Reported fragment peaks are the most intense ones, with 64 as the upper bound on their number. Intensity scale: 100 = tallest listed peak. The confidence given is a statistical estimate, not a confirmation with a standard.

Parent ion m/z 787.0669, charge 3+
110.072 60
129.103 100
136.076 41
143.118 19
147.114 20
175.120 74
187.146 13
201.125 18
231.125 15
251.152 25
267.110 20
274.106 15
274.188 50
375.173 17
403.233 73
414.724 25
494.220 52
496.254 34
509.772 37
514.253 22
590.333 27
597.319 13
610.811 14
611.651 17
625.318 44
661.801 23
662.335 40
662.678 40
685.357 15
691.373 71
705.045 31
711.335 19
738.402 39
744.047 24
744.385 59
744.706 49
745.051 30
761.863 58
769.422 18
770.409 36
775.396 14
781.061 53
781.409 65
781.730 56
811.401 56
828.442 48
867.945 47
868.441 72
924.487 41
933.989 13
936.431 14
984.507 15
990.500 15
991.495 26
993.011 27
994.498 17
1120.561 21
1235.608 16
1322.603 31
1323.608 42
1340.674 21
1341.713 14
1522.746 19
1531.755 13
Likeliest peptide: MDKHLLVTVSDEYHTSQSLR
ID confidence: 0.99
Other possibilities: none
Modifications: none
Elemental formula: C101H163N29O34S
Calculated mass: 2358.1638 Da
Precursor error: +6.4 ppm
Bonds covered: 14 of 19
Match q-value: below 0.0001
Measured neutral mass: 2358.179 Da
Order taken from the database: M1-D2, S10-D11, S16-L19
Interpreted peaks: 110.072 imm(H), 136.076 imm(Y), 175.120 y1, 201.125 int. VT, 251.152 int. HL, 375.173 b3, 414.724 y7 2+, 494.220 b4-H2O, 496.254 y8 2+, 590.333 y5, 597.319 a5, 625.318 b5, 661.801 y11 2+, 691.373 y6, 705.045 y18 3+, 711.335 y12 2+, 738.402 b6, 761.863 y13 2+, 781.061 parent-H2O 3+, 811.401 y14 2+, 828.442 y7, 867.945 y15 2+, 868.441 y15 2+ isotope, 924.487 y16 2+, 984.507 y17-NH3 2+, 991.495 y8, 993.011 y17 2+, 1120.561 y9, 1322.603 y11, 1323.608 y11 isotope, 1522.746 y13, 1531.755 b13

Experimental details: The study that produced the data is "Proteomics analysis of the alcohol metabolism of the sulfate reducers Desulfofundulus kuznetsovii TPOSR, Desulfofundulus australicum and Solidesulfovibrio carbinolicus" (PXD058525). Sample details: material: cells; genotype: wild type; treatment: electron donor: methanol; dose: 20 mM; medium: sulfate basal medium with cobalt and vitamin B12; time: mid-exponential phase. The proteins had been digested by trypsin. MS instrument: Orbitrap Exploris 480 | fragmentation: HCD.